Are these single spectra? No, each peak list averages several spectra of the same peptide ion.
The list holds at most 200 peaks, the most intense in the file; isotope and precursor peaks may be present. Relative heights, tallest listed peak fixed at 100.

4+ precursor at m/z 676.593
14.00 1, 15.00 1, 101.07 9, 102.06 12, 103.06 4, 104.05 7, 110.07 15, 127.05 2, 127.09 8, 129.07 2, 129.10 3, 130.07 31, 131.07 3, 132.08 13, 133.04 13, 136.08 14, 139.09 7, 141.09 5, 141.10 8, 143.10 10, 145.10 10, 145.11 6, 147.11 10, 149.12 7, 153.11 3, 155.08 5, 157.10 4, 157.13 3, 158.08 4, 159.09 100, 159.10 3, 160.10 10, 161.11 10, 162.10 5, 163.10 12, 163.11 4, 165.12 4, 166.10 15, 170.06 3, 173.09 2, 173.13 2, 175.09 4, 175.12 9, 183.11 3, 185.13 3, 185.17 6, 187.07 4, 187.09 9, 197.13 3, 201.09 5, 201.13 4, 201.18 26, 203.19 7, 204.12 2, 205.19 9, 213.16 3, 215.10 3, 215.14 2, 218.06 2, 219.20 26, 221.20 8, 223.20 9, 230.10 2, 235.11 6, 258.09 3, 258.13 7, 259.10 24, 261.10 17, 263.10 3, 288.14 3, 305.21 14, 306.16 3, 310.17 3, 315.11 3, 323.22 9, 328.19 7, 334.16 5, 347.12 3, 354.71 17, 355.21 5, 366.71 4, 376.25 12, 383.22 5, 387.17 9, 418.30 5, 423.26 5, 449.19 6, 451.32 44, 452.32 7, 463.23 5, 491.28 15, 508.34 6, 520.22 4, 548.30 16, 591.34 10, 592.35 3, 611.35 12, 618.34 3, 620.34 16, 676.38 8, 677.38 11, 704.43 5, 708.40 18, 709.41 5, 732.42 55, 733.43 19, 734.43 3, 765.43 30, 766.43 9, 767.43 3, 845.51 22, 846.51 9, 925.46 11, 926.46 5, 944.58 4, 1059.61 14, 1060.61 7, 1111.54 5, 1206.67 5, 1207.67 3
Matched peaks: 451.32 is y1 +K(+304.21), 611.35 is y2 +C(+57.02), 708.40 is y3 +P, 354.71 is y3 2+, 765.43 is y4 +G, 383.22 is y4 2+, 925.46 is y5 +C(+57.02), 463.23 is y5 2+, 1111.54 is y6 +W, 376.25 is b1 +(+304.21)-A, 491.28 is b2 +D, 548.30 is b3 +G, 732.42 is b5 +AI, 845.51 is b6 +L, 944.58 is b7 +V, 1059.61 is b8 +D, 1206.67 is b9 +F, 704.43 is a5, 315.11 is int C(+57.02)GP, 328.19 is int LVD, 387.17 is int WAE, 449.19 is int DFW, 520.22 is int DFWA, 102.06 is imm E, 133.04 is imm C(cam), 159.09 is imm W, 305.21 is tag ion, 160.10 is imm W isotope, 355.21 is y3 2+ isotope, 452.32 is y1 isotope, 709.41 is y3 isotope, 733.43 is b5 isotope, 734.43 is b5 2nd isotope, 766.43 is y4 isotope, 767.43 is y4 2nd isotope, 846.51 is b6 isotope, 926.46 is y5 isotope, 1060.61 is b8 isotope, 1207.67 is b9 isotope
Proposed sequence: (+304.21)-ADGAILVDFWAEWC(+57.02)GPC(+57.02)K(+304.21) - 99%
Modifications: an iTRAQ 8-plex tag on the N-terminus, carbamidomethylation on C14, carbamidomethylation on C17 and an iTRAQ 8-plex tag on K18
Explained intensity: 49%
Bond coverage: 14 of 17

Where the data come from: Organism: Escherichia coli. The experiment used HCD for fragmentation.